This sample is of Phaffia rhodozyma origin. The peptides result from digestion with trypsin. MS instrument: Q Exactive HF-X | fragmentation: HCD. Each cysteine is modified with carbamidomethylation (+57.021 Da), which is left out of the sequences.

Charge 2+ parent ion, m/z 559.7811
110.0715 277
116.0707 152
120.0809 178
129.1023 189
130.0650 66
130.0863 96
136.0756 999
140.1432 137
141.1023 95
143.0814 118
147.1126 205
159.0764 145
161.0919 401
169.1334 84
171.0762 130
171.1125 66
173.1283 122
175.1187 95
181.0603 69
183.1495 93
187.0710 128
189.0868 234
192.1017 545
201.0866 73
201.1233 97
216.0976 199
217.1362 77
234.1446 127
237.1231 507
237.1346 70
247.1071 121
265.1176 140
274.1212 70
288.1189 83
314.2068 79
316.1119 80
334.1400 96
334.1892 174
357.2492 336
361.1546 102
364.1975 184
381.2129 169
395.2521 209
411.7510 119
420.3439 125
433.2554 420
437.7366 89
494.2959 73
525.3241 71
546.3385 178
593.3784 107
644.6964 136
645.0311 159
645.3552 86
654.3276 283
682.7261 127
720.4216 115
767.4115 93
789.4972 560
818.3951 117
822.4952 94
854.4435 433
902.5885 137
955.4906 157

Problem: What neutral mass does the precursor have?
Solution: The neutral mass is 1117.548 Da, from (m/z − 1.00728) × 2.

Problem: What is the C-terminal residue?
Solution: K = lysine.

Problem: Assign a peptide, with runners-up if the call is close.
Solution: YTSICLFSK
Assignment confidence: 0.99

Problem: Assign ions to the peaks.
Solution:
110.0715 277 unknown
116.0707 152 unknown
120.0809 178 imm(F)
129.1023 189 y1-H2O
130.0650 66 unknown
130.0863 96 y1-NH3
136.0756 999 imm(Y)
140.1432 137 unknown
141.1023 95 unknown
143.0814 118 unknown
147.1126 205 y1
159.0764 145 unknown
161.0919 401 unknown
169.1334 84 unknown
171.0762 130 unknown
171.1125 66 unknown
173.1283 122 unknown
175.1187 95 unknown
181.0603 69 unknown
183.1495 93 unknown
187.0710 128 unknown
189.0868 234 unknown
192.1017 545 unknown
201.0866 73 unknown
201.1233 97 unknown
216.0976 199 unknown
217.1362 77 unknown
234.1446 127 y2
237.1231 507 a2
237.1346 70 unknown
247.1071 121 b2-H2O
265.1176 140 b2
274.1212 70 unknown
288.1189 83 unknown
314.2068 79 unknown
316.1119 80 unknown
334.1400 96 b3-H2O
334.1892 174 unknown
357.2492 336 unknown
361.1546 102 int(SIC)
364.1975 184 unknown
381.2129 169 y3
395.2521 209 unknown
411.7510 119 unknown
420.3439 125 unknown
433.2554 420 unknown
437.7366 89 unknown
494.2959 73 y4
525.3241 71 unknown
546.3385 178 unknown
593.3784 107 unknown
644.6964 136 unknown
645.0311 159 unknown
645.3552 86 unknown
654.3276 283 y5
682.7261 127 unknown
720.4216 115 unknown
767.4115 93 y6
789.4972 560 unknown
818.3951 117 unknown
822.4952 94 unknown
854.4435 433 y7
902.5885 137 unknown
955.4906 157 y8

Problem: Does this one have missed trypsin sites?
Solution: No missed cleavages.

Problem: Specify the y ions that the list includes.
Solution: y1, y2, y3, y4, y5, y6, y7 and y8.